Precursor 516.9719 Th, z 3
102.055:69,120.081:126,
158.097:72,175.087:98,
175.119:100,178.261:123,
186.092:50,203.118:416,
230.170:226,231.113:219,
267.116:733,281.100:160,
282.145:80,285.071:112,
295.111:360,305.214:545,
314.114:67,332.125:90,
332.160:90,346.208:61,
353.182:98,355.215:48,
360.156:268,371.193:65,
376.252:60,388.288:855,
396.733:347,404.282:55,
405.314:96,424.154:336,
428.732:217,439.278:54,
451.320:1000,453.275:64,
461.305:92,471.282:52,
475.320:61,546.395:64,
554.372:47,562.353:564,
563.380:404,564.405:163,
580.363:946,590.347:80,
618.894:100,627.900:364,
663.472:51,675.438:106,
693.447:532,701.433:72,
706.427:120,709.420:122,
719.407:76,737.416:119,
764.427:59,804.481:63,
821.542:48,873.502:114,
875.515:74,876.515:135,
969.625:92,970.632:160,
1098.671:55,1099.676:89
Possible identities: {"M[Oxidation]FEK[TMTpro]LEK[TMTpro]": "near certain, 99%"}
Modified residues: oxidation on M1, a TMTpro tag on K4 and a TMTpro tag on K7
Formula: C58[13C]14H119N11[15N]4O19S
Monoisotopic mass: 1547.8878 Da
Share of listed intensity explained: 59%
Cleavages seen: 6 of 6
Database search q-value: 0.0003
Source protein: Trifunctional enzyme subunit alpha, mitochondrial (Hadha, Q8BMS1)
Protein positions: 126-132
Precursor neutral mass: 1547.894 Da
Order taken from the database: none
Fragment annotation:
102.055:69 "E immonium",120.081:126 "F immonium",
158.097:72 "unassigned",175.087:98 "unassigned",
175.119:100 "unassigned",178.261:123 "unassigned",
186.092:50 "unassigned",203.118:416 "unassigned",
230.170:226 "unassigned",231.113:219 "b2-CH4SO+",
267.116:733 "a2+",281.100:160 "unassigned",
282.145:80 "unassigned",285.071:112 "unassigned",
295.111:360 "b2+",305.214:545 "intact tag",
314.114:67 "unassigned",332.125:90 "unassigned",
332.160:90 "unassigned",346.208:61 "unassigned",
353.182:98 "unassigned",355.215:48 "unassigned",
360.156:268 "b3-CH4SO+",371.193:65 "unassigned",
376.252:60 "unassigned",388.288:855 "unassigned",
396.733:347 "unassigned",404.282:55 "unassigned",
405.314:96 "unassigned",424.154:336 "b3+",
428.732:217 "b4++",439.278:54 "unassigned",
451.320:1000 "y1+",453.275:64 "unassigned",
461.305:92 "unassigned",471.282:52 "unassigned",
475.320:61 "unassigned",546.395:64 "int. K[TMTpro]L",
554.372:47 "y4-H2O++",562.353:564 "y2-H2O+",
563.380:404 "y4++",564.405:163 "unassigned",
580.363:946 "y2+",590.347:80 "unassigned",
618.894:100 "y5-H2O++",627.900:364 "y5++",
663.472:51 "unassigned",675.438:106 "y3-H2O+",
693.447:532 "y3+",701.433:72 "y6++",
706.427:120 "unassigned",709.420:122 "int. FEK[TMTpro]",
719.407:76 "unassigned",737.416:119 "unassigned",
764.427:59 "unassigned",804.481:63 "int. EK[TMTpro]LE",
821.542:48 "unassigned",873.502:114 "unassigned",
875.515:74 "unassigned",876.515:135 "unassigned",
969.625:92 "unassigned",970.632:160 "unassigned",
1098.671:55 "unassigned",1099.676:89 "unassigned"

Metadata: The analysed material came from Mus musculus. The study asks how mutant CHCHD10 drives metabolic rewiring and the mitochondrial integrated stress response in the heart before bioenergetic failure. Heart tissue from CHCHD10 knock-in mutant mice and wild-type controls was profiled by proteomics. Conditions of this sample: material: heart. Cleaved with trypsin. Peptides were fragmented with HCD and the spectra were recorded on Orbitrap Fusion Lumos.